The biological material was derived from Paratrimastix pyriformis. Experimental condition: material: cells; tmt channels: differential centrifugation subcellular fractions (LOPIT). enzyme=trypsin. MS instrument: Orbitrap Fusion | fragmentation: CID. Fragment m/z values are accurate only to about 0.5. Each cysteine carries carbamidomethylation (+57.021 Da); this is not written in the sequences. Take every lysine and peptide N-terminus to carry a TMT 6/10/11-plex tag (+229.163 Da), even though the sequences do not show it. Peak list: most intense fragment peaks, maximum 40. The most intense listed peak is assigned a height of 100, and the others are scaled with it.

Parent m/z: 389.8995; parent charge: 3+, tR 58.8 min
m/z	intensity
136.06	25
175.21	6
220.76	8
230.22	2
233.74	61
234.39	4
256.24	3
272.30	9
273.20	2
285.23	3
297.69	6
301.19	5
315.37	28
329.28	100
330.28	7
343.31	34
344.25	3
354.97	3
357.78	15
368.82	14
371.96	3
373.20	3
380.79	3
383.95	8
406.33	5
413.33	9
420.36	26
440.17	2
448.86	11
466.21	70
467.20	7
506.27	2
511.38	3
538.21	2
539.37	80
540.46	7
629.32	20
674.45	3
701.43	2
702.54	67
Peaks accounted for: 175.21 (y1 +R), 272.30 (y2 +P), 329.28 (y3 +G), 466.21 (y4 +H), 233.74 (y4(2+)), 629.32 (y5 +Y), 413.33 (y7(2+) +PV), 343.31 (b1 +I), 220.76 (b2(2+) +P), 539.37 (b3 +V), 702.54 (b4 +Y), 420.36 (b5(2+) +H), 448.86 (b6(2+) +G), 511.38 (a3), 315.37 (y5(2+) or a1), 383.95 (prec-H2O(3+)), 136.06 (immonium Y), 467.20 (y4 isotope), 540.46 (b3 isotope)
Likeliest peptide: IPVYHGPR [0.99]
PTMs: only the fixed ones; Molecular formula: C52[13C]4H87N14[15N]O12; Calculated monoisotopic mass: 1166.6763 Da; Explained intensity: 86%; Backbone bonds with an ion: 7 of 7; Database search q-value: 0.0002; Organism: Paratrimastix pyriformis; Order not shown by the fragments: none